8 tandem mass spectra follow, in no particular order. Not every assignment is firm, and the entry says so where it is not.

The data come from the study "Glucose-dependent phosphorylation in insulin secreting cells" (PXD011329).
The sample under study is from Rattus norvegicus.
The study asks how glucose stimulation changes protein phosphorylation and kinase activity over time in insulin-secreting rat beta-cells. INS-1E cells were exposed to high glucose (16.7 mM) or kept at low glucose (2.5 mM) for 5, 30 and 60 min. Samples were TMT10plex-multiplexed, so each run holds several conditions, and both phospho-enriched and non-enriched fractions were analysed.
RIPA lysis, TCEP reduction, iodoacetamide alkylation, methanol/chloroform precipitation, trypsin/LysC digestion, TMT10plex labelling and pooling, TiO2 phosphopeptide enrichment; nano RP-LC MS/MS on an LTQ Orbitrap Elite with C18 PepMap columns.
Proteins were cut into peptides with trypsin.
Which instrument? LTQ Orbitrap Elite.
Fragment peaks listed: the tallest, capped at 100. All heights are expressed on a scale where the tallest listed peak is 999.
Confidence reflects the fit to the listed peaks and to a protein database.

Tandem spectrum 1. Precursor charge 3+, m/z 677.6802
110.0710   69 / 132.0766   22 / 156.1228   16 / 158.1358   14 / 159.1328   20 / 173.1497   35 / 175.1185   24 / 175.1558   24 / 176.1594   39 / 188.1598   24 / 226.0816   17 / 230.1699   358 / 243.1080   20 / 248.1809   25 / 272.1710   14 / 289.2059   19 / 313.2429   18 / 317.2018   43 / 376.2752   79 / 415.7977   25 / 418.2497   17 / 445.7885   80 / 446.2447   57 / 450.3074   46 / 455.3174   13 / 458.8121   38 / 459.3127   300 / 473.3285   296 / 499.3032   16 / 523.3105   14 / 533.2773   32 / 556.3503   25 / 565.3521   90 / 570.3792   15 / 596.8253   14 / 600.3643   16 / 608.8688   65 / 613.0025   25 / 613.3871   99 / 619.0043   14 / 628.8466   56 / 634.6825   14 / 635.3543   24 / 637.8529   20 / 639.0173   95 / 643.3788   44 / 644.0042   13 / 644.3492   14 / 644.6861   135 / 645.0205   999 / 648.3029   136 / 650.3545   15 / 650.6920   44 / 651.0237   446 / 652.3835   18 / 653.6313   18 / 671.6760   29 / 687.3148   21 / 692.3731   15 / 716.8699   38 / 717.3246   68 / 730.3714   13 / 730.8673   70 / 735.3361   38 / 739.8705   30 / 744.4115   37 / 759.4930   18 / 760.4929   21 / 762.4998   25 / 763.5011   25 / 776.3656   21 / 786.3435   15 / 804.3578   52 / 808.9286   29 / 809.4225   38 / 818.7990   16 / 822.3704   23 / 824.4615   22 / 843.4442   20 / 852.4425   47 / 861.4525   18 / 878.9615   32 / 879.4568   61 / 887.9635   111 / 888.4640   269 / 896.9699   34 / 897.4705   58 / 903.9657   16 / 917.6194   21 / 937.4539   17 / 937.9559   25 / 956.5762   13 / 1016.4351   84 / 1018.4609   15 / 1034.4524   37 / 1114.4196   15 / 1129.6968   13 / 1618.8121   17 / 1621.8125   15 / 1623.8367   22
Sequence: (+229.16)-SESDSS(+79.97)PDSK(+229.16)PK(+229.16), probability 0.75; (+229.16)-SESDS(+79.97)SPDSK(+229.16)PK(+229.16), probability 0.25
Source protein: Serine/arginine repetitive matrix 2 (Srrm2, A0A8I6A2Y2); Measured neutral mass: 2030.019 Da
Fragment ions (first sequence):
645.0205: p-H3PO4^3+
230.1699: cleaved tag
459.3127: y4^2+
473.3285: y2
648.3029: b4
565.3521: y6^2+
1016.4351: b8-H3PO4
376.2752: y1
730.8673: b10-H3PO4^2+
717.3246: b5-H2O
446.2447: b2
804.3578: b6-H3PO4
450.3074: y4-H2O^2+
643.3788: y8-H3PO4^2+
317.2018: b1
735.3361: b5
744.4115: y10-H3PO4^2+
533.2773: b3
808.9286: y11-H3PO4^2+
671.6760: p-H2O^3+
415.7977: y3^2+
556.3503: y6-H2O^2+
917.6194: y4
289.2059: a1
418.2497: a2
692.3731: y8^2+
1114.4196: b8
1129.6968: y6
455.3174: y2-H2O

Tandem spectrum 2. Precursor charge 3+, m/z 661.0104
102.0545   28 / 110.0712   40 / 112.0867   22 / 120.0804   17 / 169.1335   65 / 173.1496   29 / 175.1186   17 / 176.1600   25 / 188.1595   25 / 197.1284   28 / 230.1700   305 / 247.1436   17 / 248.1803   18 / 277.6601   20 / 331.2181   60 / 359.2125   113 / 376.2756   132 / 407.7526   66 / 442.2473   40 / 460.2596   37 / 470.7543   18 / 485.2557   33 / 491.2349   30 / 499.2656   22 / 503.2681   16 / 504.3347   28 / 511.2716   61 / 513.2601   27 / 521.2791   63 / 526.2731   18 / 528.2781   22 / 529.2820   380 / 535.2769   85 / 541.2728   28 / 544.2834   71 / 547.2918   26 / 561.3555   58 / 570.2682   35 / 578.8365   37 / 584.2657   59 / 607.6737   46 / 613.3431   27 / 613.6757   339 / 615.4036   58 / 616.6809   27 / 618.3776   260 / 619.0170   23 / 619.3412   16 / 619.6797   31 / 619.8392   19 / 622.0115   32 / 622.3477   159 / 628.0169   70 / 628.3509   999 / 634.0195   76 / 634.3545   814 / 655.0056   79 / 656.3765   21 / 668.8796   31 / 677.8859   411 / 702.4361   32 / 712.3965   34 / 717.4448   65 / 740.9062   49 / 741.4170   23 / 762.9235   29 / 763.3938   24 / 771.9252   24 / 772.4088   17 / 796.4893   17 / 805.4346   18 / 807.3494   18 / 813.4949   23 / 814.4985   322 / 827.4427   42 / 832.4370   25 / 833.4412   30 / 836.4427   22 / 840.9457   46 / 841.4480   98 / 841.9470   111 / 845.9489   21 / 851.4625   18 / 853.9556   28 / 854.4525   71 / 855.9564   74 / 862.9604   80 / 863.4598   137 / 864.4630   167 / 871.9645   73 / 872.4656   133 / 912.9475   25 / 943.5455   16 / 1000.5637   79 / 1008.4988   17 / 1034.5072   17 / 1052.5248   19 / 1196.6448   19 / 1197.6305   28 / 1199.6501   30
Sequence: (+229.16)-ETS(+79.97)PTRGEPVGGQK(+229.16), probability 0.90; (+229.16)-ETSPT(+79.97)RGEPVGGQK(+229.16), probability 0.05
Precursor mass error: +0.5 ppm; Measured neutral mass: 1980.009 Da
Fragment ions (first sequence):
628.3509: p-H3PO4^3+
677.8859: y11^2+
529.2820: b3-H3PO4
814.4985: y6
230.1700: cleaved tag
618.3776: y4
376.2756: y1
359.2125: b1
535.2769: b8-H3PO4^2+
1000.5637: y8
655.0056: p-H2O^3+
407.7526: y6^2+
169.1335: PV-CO internal
717.4448: y5
331.2181: a1
584.2657: b8^2+
561.3555: y3
442.2473: b2-H2O
460.2596: b2
578.8365: y9^2+
712.3965: y12-H3PO4^2+
668.8796: y11-H2O^2+
491.2349: b6^2+
762.9235: y13-H3PO4^2+
102.0545: E immonium
541.2728: PTRGE internal
197.1284: PV internal
504.3347: y2
112.0867: R-NH3 immonium
807.3494: b5-H2O
470.7543: b7-H3PO4^2+
943.5455: y7

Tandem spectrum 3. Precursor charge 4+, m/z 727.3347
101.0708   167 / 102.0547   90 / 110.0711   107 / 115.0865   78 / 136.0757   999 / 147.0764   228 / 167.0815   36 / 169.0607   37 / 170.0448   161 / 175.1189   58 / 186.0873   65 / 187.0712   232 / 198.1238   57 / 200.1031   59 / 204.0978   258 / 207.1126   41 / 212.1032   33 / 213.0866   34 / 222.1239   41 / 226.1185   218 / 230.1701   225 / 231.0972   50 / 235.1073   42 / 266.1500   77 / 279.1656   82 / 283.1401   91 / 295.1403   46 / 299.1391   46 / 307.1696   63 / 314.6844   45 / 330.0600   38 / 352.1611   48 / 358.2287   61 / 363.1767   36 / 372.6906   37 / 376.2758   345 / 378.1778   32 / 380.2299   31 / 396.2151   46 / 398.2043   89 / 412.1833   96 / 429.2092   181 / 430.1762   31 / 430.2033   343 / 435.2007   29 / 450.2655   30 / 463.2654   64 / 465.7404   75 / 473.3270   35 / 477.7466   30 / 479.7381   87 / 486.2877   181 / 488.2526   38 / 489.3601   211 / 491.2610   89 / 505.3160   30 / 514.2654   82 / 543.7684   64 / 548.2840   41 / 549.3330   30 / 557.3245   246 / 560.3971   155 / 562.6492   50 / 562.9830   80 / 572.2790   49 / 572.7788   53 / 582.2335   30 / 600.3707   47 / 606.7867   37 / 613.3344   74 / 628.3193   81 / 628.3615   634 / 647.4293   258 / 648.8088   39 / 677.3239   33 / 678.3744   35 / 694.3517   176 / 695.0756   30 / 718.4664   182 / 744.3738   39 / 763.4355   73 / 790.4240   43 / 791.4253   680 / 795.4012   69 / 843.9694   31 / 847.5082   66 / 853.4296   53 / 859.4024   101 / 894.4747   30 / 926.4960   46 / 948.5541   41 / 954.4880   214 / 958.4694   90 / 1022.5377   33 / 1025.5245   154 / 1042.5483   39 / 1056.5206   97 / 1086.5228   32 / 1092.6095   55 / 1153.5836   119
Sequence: (+229.16)-QQAAYYAQTS(+79.97)PQGM(+15.99)PQHPPAPQGQ, probability 0.90; (+229.16)-QQAAYYAQT(+79.97)SPQGM(+15.99)PQHPPAPQGQ, probability 0.05
Precursor mass error: +1.4 ppm; Source protein: Far upstream element-binding protein 1 (Fubp1, Q32PX7); Measured neutral mass: 2905.310 Da
Fragment ions (first sequence):
136.0757: Y immonium
791.4253: b5
628.3615: b4
204.0978: y2
557.3245: b3
187.0712: y2-NH3
147.0764: y1
230.1701: cleaved tag
226.1185: PQ internal
954.4880: b6
429.2092: y4
486.2877: b2
694.3517: y7
101.0708: Q immonium
1025.5245: b7
1153.5836: b8
110.0711: H immonium
1056.5206: y10
412.1833: y4-NH3
283.1401: PQG internal
491.2610: PPAPQ internal
628.3193: PQHPPA internal
266.1500: PPA internal
186.0873: y2-H2O
358.2287: b1
200.1031: QA internal
198.1238: PQ-CO internal
600.3707: a4
926.4960: a6
235.1073: AY internal
207.1126: AY-CO internal
548.2840: PPAPQG internal
363.1767: PQH internal
677.3239: y7-NH3
430.1762: PQGM(+15.99) internal

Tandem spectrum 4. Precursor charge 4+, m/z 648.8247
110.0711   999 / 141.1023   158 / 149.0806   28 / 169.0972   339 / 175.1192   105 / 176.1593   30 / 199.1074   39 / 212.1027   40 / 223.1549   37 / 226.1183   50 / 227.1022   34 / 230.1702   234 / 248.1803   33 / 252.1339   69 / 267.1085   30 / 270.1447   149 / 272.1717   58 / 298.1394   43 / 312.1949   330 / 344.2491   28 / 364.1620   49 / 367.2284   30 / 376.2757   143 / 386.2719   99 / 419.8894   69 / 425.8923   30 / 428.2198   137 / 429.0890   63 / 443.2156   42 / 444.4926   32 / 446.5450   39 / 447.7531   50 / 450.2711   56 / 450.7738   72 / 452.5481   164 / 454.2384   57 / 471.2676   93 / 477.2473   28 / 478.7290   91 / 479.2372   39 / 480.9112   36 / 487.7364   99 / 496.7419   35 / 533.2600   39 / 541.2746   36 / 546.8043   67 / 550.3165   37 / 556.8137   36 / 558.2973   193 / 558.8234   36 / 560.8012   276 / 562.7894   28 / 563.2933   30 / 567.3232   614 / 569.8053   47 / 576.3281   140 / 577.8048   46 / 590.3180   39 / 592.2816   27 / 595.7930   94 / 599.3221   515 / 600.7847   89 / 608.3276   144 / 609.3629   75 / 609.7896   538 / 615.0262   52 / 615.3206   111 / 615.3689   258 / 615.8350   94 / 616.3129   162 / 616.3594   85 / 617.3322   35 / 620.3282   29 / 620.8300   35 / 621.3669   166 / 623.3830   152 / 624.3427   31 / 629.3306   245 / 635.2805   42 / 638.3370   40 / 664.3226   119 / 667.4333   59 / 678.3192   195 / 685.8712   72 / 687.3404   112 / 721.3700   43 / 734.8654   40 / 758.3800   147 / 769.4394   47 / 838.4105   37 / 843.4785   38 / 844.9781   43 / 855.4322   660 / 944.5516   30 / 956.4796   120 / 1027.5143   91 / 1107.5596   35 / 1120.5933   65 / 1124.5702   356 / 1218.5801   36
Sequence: (+229.16)-RPAS(+79.97)PSSPEHLPATPAESPAQR, probability 0.98
Precursor mass error: +0.0 ppm; Source protein: SDS3 homolog, SIN3A corepressor complex component (Suds3, M0RBT5); Measured neutral mass: 2591.270 Da
Fragment ions:
110.0711: H immonium
855.4322: y8
609.7896: b9^2+
1124.5702: y11
169.0972: PA internal
312.1949: b4-H3PO4^2+
560.8012: b9-H3PO4^2+
629.3306: b10-H3PO4^2+
230.1702: cleaved tag
678.3192: b10^2+
558.2973: y5
452.5481: b10^3+
141.1023: PA-CO internal
623.3830: b4-H3PO4
270.1447: PAT internal
758.3800: y7
428.2198: y8^2+
956.4796: y9
687.3404: y6
175.1192: y1
386.2719: b1
487.7364: b7-H2O^2+
471.2676: y4
1027.5143: y10
600.7847: b9-H2O^2+
685.8712: b11-H3PO4^2+
252.1339: PAT-H2O internal
1120.5933: b9-H3PO4
454.2384: y4-NH3
447.7531: b7-H3PO4^2+
364.1620: PEH internal
298.1394: PAE internal
635.2805: PSSPEH internal
734.8654: b11^2+
199.1074: TP internal
838.4105: y8-NH3
541.2746: y5-NH3
1218.5801: b9
496.7419: b7^2+
227.1022: PE internal
267.1085: EH internal
563.2933: y11^2+ M+1
477.2473: PEHL internal
562.7894: y11^2+

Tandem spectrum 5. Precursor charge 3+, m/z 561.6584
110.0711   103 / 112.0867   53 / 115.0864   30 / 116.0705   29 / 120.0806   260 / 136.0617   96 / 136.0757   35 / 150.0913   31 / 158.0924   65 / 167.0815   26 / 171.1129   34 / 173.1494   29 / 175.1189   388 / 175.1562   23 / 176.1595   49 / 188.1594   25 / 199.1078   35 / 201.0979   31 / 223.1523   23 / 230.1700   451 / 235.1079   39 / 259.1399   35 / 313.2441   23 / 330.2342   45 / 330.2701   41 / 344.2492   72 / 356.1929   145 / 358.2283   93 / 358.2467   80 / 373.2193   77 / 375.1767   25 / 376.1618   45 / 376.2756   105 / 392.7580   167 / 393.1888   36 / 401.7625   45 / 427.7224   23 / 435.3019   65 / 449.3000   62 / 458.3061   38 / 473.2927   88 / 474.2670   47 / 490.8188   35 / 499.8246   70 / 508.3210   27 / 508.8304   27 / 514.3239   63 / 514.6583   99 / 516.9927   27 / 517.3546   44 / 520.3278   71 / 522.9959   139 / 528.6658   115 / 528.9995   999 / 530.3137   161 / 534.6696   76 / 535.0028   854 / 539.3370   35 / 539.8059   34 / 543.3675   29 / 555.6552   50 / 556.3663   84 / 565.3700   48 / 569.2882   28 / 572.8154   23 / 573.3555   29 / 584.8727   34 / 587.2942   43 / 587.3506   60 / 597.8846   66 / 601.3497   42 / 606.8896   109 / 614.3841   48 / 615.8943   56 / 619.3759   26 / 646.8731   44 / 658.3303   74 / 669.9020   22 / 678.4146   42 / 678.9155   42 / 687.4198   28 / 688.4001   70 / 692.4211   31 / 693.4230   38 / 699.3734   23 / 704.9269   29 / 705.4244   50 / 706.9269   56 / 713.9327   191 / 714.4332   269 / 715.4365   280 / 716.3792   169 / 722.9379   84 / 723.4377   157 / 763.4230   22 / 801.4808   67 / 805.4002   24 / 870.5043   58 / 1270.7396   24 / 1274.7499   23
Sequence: (+229.16)-QK(+229.16)S(+79.97)LTLTPTR, probability 0.99
Precursor mass error: +0.0 ppm; Source protein: Coiled coil domain containing 88A (Ccdc88a, A0ABK0LW68); Measured neutral mass: 1681.953 Da
Fragment ions:
528.9995: p-H3PO4^3+
230.1700: cleaved tag
175.1189: y1
392.7580: b3-H3PO4^2+
356.1929: y3-NH3
606.8896: b7-H3PO4^2+
358.2283: b1
556.3663: b6-H3PO4^2+
358.2467: b2^2+
373.2193: y3
688.4001: y6
499.8246: b5-H3PO4^2+
801.4808: y7
158.0924: y1-NH3
449.3000: b4-H3PO4^2+
587.3506: y5
870.5043: y8-H3PO4
112.0867: R-NH3 immonium
555.6552: p-H2O^3+
614.3841: y9-H3PO4^2+
474.2670: y4
330.2342: a1
646.8731: b7-H2O^2+
259.1399: y2-NH3
539.8059: b5-H2O^2+

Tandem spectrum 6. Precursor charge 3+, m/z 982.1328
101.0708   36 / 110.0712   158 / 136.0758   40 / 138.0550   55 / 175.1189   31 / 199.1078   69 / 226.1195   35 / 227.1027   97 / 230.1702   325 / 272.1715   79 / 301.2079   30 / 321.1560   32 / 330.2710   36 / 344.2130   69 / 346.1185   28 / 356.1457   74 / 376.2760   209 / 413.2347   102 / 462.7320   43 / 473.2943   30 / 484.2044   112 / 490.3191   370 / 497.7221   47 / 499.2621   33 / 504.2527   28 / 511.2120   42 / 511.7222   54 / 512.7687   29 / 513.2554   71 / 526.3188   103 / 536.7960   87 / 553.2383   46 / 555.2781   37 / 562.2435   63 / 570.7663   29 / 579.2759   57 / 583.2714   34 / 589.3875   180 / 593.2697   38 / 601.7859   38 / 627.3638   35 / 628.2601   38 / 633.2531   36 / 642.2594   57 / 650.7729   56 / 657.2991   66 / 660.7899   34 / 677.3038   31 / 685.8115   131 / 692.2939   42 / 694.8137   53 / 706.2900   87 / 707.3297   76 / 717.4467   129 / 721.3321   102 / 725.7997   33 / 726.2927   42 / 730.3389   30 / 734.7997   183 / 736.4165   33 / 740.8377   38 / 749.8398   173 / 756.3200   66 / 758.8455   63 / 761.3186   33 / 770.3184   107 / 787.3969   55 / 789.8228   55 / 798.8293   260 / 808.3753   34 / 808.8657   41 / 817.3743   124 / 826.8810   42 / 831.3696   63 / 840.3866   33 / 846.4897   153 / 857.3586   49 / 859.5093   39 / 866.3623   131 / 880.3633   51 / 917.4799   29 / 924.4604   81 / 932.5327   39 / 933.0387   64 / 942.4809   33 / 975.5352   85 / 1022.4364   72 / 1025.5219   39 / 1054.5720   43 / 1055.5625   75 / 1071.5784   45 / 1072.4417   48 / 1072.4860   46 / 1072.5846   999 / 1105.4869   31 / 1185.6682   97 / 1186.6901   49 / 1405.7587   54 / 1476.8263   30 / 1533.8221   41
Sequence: (+229.16)-NS(+79.97)ITC(+57.02)HTC(+57.02)QGAGYIPEEQVNK(+229.16), probability 0.99
Precursor mass error: +3.5 ppm; Source protein: Transmembrane protein 106C (Tmem106c, Q5RJK0); Measured neutral mass: 2943.377 Da
Fragment ions:
1072.5846: y7
490.3191: y2
230.1702: cleaved tag
798.8293: b12^2+
376.2760: y1
734.7997: b10^2+
589.3875: y3
749.8398: b12-H3PO4^2+
110.0712: H immonium
846.4897: y5
685.8115: b10-H3PO4^2+
717.4467: y4
484.2044: PEEQ internal
770.3184: b11^2+
526.3188: b3-H3PO4
413.2347: b2-H3PO4
721.3321: b11-H3PO4^2+
227.1027: PE internal
1185.6682: y8
706.2900: b9^2+
536.7960: y7^2+
975.5352: y6
924.4604: b6-H3PO4
707.3297: b4-H2O
1055.5625: y7-NH3
356.1457: PEE internal
1022.4364: b6
513.2554: b7-H3PO4^2+
199.1078: PE-CO internal
344.2130: b1
657.2991: b9-H3PO4^2+
831.3696: b13-H3PO4^2+
562.2435: b7^2+
642.2594: b8^2+
789.8228: b12-H2O^2+
787.3969: b5-H3PO4
1405.7587: y10
511.7222: b6^2+
880.3633: b13^2+
553.2383: b7-H2O^2+
1054.5720: y7-H2O
462.7320: b6-H3PO4^2+
511.2120: b2
726.2927: b10-NH3^2+
1533.8221: y12
136.0758: Y immonium
593.2697: b8-H3PO4^2+
101.0708: Q immonium
633.2531: b8-H2O^2+
627.3638: b4-H3PO4
583.2714: PEEQV internal
761.3186: b11-H2O^2+
725.7997: b10-H2O^2+
473.2943: y2-NH3
346.1185: C(+57.02)QG internal

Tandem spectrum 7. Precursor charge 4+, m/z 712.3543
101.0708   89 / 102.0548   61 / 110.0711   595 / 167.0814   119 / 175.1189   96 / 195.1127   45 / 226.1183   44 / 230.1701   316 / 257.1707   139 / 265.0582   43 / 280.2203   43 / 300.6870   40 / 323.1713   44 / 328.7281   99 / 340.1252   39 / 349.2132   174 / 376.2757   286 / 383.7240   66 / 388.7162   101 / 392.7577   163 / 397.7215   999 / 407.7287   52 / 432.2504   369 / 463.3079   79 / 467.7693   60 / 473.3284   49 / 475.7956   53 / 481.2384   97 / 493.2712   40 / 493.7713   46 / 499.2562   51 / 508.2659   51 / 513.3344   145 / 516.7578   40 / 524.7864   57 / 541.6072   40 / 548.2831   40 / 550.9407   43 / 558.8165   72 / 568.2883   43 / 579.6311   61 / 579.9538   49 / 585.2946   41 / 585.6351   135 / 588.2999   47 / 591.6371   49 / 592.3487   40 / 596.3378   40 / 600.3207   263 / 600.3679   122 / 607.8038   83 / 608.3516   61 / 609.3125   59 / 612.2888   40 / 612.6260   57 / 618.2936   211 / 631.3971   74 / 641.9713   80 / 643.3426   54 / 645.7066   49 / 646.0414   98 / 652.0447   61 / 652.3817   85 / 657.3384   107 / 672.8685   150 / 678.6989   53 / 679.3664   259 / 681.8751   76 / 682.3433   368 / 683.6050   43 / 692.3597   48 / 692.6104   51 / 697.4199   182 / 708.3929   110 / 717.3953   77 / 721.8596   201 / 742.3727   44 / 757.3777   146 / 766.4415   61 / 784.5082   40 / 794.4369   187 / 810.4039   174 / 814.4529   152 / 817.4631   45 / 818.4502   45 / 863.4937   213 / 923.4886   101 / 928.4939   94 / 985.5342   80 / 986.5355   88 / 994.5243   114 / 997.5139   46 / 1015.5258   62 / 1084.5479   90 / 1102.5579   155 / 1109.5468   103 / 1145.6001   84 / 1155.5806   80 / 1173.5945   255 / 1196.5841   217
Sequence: (+229.16)-K(+229.16)S(+79.97)TAAC(+57.02)GVEAHSDAIQPC(+57.02)HIR, probability 0.90; (+229.16)-K(+229.16)ST(+79.97)AAC(+57.02)GVEAHSDAIQPC(+57.02)HIR, probability 0.05
Precursor mass error: +3.9 ppm; Measured neutral mass: 2845.388 Da
Fragment ions (first sequence):
110.0711: H immonium
682.3433: y5
230.1701: cleaved tag
1196.5841: y10
618.2936: b13^3+
721.8596: b9^2+
810.4039: y6
672.8685: b9-H3PO4^2+
757.3777: b10^2+
994.5243: y8
708.3929: b10-H3PO4^2+
657.3384: b8^2+
1109.5468: y9
923.4886: y7
328.7281: b2-H3PO4^2+
175.1189: y1
101.0708: Q immonium
607.8038: b7^2+
641.9713: b14^3+
558.8165: b7-H3PO4^2+
102.0548: E immonium
608.3516: b8-H3PO4^2+
579.9538: b12^3+
550.9407: b11^3+
585.2946: y4
340.1252: HSD internal

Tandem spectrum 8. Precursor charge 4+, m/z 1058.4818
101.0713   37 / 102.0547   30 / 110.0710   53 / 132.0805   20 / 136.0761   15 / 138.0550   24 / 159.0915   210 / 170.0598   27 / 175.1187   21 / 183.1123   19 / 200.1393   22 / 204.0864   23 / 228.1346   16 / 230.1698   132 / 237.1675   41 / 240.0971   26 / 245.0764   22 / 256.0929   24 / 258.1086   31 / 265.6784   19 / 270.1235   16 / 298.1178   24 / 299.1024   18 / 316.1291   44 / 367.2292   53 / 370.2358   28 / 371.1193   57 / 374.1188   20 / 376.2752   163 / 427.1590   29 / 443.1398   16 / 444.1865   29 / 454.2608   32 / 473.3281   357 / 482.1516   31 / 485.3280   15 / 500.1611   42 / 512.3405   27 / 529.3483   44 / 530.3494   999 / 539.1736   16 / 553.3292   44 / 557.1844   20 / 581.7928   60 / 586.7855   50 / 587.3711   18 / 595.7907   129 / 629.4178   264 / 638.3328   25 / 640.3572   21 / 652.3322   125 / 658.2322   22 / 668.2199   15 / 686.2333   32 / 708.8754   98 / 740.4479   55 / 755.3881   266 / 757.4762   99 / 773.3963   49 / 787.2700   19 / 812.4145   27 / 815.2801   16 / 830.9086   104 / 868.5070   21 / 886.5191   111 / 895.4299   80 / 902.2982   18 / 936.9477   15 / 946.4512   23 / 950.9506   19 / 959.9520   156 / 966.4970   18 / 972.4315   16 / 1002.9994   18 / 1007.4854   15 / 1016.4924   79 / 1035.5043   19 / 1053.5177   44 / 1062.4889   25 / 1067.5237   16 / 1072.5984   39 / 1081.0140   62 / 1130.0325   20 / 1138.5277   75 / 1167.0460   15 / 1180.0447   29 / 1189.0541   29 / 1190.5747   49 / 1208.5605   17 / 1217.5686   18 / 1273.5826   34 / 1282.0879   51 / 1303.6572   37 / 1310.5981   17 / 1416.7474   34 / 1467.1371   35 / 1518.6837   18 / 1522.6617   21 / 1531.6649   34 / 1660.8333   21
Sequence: (+229.16)-HSVSNGPGSHLIEDEELEDTGEGS(+79.97)EDEWEQVGPK(+229.16), probability 0.55; (+229.16)-HSVSNGPGSHLIEDEELEDT(+79.97)GEGSEDEWEQVGPK(+229.16), probability 0.25; (+229.16)-HSVSNGPGS(+79.97)HLIEDEELEDTGEGSEDEWEQVGPK(+229.16), probability 0.05
Source protein: Ubiquitin carboxyl-terminal hydrolase 10 (Usp10, Q3KR59); Measured neutral mass: 4229.898 Da
Fragment ions (first sequence):
530.3494: y3
473.3281: y2
629.4178: y4
159.0915: W immonium
376.2752: y1
230.1698: cleaved tag
886.5191: y6
757.4762: y5
740.4479: y5-NH3
110.0710: H immonium
367.2292: b1
586.7855: b10-NH3^2+
316.1291: EW internal
553.3292: b3
237.1675: y2^2+
1072.5984: y7
101.0713: Q immonium
454.2608: b2
258.1086: EQ internal
102.0547: E immonium
444.1865: WEQ internal
1180.0447: b20-NH3^2+
512.3405: y3-H2O
240.0971: EQ-H2O internal
298.1178: EW-H2O internal
200.1393: QV-CO internal
245.0764: ED internal
868.5070: y6-H2O
640.3572: b4
374.1188: EDE internal
1035.5043: b9-NH3
265.6784: y3^2+
950.9506: b16-NH3^2+
1208.5605: b21-NH3^2+
228.1346: QV internal
1007.4854: b17-NH3^2+